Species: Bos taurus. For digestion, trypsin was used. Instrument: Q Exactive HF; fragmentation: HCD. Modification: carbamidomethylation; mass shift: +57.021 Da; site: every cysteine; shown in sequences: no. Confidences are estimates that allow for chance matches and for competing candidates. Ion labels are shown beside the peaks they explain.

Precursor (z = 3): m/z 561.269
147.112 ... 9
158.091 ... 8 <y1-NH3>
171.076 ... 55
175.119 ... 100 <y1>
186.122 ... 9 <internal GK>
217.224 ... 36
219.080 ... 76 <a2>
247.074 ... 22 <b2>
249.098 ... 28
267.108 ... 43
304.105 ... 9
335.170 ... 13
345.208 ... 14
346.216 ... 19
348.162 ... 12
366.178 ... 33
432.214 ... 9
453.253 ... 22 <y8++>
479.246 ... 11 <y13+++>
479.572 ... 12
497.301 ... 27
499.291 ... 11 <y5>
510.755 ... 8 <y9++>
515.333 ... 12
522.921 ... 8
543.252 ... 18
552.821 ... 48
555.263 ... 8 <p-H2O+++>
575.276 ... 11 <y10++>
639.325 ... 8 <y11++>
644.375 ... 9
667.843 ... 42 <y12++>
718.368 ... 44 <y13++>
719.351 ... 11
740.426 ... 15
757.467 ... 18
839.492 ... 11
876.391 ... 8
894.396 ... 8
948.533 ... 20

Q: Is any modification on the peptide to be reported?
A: No modification to report.

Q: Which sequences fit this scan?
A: DMTGKEDSYRGPAVR, probability 99%